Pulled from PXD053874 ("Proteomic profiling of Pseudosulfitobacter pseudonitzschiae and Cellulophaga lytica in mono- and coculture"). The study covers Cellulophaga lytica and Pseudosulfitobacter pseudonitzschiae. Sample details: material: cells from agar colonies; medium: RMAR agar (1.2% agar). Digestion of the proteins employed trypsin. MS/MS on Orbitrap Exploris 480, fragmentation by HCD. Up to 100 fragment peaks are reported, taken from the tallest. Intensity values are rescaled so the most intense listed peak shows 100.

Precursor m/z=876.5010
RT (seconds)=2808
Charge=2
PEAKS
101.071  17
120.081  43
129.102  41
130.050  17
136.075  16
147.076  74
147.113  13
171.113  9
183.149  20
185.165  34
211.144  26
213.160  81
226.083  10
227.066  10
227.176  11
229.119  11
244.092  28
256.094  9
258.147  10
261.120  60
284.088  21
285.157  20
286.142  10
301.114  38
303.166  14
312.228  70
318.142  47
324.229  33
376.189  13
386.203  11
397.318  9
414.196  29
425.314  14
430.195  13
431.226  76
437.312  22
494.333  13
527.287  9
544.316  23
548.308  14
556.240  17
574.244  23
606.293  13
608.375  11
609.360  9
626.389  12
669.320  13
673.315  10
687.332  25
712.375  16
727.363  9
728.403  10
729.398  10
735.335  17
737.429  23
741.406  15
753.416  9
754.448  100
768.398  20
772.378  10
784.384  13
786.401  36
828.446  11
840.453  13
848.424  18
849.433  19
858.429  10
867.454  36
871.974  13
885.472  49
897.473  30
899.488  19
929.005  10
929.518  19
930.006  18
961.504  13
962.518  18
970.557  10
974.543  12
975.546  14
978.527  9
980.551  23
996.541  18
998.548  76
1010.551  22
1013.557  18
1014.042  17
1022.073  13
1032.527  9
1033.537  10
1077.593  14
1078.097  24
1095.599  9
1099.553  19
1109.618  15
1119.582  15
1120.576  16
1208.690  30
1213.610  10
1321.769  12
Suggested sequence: VIVIGSGDSGLPLILGNQ
How sure: 99%
Modifications: none
Molecular formula: C78H134N20O25
Error: +2.6 ppm
Matched intensity: 56%
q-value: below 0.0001
Species: Cellulophaga lytica
Observed mass: 1750.987 Da
Assignments: 754.45: y7 | 213.16: b2 | 431.23: y4 | 998.55: b11 | 147.08: y1 | 312.23: b3 | 261.12: y2 | 885.47: b10 | 318.14: y3 | 301.11: y3-NH3 | 867.45: b10-H2O | 185.17: a2 | 324.23: LPL internal | 1208.69: b13 | 414.20: y4-NH3 | 244.09: y2-NH3 | 211.14: LP internal | 544.32: y5 | 980.55: b11-H2O | 737.43: y7-NH3 | 437.31: LPLI internal | 285.16: LGN internal | 183.15: LP-CO internal | 101.07: Q immonium | 130.05: y1-NH3 | 741.41: b8 | 425.31: b4 | 1077.59: b12-H2O | 494.33: PLILG internal | 1321.77: b14 | 626.39: b7 | 227.18: LI internal | 608.38: b7-H2O | 828.45: b9 | 258.15: IGS internal | 970.56: a11 | 1095.60: b12 | 397.32: a4 | 527.29: y5-NH3 | 171.11: IG internal